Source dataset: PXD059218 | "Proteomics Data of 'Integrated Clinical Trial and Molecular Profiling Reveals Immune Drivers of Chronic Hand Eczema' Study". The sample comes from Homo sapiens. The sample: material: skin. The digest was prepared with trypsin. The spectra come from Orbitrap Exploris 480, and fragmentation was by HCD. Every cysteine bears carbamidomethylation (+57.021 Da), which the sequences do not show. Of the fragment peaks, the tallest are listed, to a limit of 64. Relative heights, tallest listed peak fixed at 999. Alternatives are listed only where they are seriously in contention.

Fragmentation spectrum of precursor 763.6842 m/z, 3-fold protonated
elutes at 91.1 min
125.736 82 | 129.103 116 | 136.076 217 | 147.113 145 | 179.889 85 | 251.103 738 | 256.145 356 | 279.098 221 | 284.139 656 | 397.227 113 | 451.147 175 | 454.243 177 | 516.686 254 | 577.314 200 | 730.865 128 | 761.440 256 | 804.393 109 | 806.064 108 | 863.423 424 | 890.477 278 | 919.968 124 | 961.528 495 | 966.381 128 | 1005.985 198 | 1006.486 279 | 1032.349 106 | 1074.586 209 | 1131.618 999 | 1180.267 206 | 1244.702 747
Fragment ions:
147.11	y1
863.42	y15^2+
919.97	y16^2+
1005.99	y18^2+
279.10	b2
451.15	b4
1032.35	b9
129.10	y1-H2O
251.10	a2
136.08	Imm-Y
1006.49	y18^2+ isotope
Proposed sequence: DYGDLPFADIPNDSPFQIVK + a calcium ion in place of two protons (+37.947 Da) (site open) (low)
Neutral mass: 2288.031 Da